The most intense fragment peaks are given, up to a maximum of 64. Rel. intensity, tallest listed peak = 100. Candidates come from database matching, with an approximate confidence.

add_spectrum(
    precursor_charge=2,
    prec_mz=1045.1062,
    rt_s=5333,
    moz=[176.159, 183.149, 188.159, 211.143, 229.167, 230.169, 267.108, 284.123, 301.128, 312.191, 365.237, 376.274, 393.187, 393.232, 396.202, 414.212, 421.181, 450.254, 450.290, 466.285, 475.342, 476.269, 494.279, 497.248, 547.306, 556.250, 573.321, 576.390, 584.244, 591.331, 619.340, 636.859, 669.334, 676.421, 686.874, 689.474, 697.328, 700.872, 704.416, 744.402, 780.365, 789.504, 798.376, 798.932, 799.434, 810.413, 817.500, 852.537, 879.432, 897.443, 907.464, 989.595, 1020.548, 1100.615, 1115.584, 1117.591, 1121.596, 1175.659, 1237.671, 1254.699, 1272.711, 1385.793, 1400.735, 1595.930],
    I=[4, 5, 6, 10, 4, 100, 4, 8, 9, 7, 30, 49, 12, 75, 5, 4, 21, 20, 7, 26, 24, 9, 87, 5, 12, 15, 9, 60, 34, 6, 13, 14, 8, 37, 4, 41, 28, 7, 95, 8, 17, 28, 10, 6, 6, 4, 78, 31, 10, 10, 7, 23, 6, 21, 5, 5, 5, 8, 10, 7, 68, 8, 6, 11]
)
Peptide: [+229.1629]-YTPLLPGEHYITVK[+229.1629]
Posterior probability: 99%
Modified residues: a TMT 6/10/11-plex tag on the N-terminus and a TMT 6/10/11-plex tag on K14 | Elemental formula: C94[13C]8H159N19[15N]2O25 | Theoretical neutral mass: 2088.2025 Da | Mass error: -2.2 ppm | Matched intensity: 85% | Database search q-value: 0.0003 | Measured neutral mass: 2088.198 Da | Residues whose order the peaks leave open: G7-E8
What each peak is:
376.274	y1
475.342	y2
576.390	y3
689.474	y4
852.537	y5
989.595	y6
1175.659	y8
1272.711	y9
636.859	y9++
1385.793	y10
1595.930	y12
393.232	b1
494.279	b2
591.331	b3
704.416	b4
817.500	b5
1100.615	b8
1237.671	b9
619.340	b9++
1400.735	b10
700.872	b10++
1254.699	y9-H2O
476.269	b2-H2O
573.321	b3-H2O
798.932	b12-H2O++
365.237	a1
466.285	a2
676.421	a4
789.504	a5
183.149	internal PL-CO
211.143	internal PL
267.108	internal EH
284.123	internal PGE
301.128	internal HY
312.191	internal TPL
414.212	internal HYI
421.181	internal PGEH
584.244	internal PGEHY
697.328	internal PGEHYI
230.169	tag ion
799.434	b12-H2O++ M+1

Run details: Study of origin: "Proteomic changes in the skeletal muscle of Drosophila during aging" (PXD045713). The sample was sourced from Drosophila melanogaster. Experimental condition: run type: fraction series; strain: w1118; material: thorax (skeletal muscle), male; mixed conditions: age 1 week and 8 weeks; fraction: 4. Proteins were digested with trypsin. The fragmentation method was HCD, and the measurements were made on Orbitrap Fusion.